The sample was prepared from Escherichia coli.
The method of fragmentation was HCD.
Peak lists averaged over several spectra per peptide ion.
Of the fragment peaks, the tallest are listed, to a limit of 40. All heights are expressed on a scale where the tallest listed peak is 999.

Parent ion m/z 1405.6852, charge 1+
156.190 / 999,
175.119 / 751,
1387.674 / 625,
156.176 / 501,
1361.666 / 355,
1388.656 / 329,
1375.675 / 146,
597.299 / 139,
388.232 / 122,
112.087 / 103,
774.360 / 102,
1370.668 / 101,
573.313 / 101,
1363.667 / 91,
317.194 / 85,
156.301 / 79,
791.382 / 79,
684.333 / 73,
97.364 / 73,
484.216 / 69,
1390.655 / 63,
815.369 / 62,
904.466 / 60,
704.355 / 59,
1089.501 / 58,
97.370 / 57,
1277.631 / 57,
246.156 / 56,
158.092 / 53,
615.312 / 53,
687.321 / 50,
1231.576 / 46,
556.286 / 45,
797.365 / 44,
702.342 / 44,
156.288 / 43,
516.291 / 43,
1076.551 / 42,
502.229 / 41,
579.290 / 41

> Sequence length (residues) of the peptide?
Length: 16 residues.

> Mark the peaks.
m/z 175.119: y1 +R
m/z 246.156: y2 +A
m/z 317.194: y3 +A
m/z 388.232: y4 +A
m/z 516.291: y5 +Q
m/z 573.313: y6 +G
m/z 704.355: y7 +M
m/z 791.382: y8 +S
m/z 904.466: y9 +L
m/z 1076.551: y11 +AT
m/z 1277.631: y14 +GGS
m/z 502.229: b7
m/z 615.312: b8 +L
m/z 702.342: b9 +S
m/z 1089.501: b13
m/z 1231.576: b15 +AA
m/z 774.360: y8-NH3
m/z 597.299: b8-H2O
m/z 684.333: b9-H2O
m/z 815.369: b10-H2O
m/z 158.092: a3
m/z 1387.674: p-H2O
m/z 1388.656: p-NH3
m/z 112.087: immonium R-NH3

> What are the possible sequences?
AGGGSATLSMGQAAAR - 99%

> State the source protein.
Malate dehydrogenase (mdh, P61889), residues 218 to 233.

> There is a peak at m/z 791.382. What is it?
Peak at m/z 791.382, assigned y8: the last 8 residues (SMGQAAAR), charge 1+.

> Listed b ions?
b7, b8, b9, b13 and b15.

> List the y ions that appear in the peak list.
y1, y2, y3, y4, y5, y6, y7, y8, y9, y11 and y14.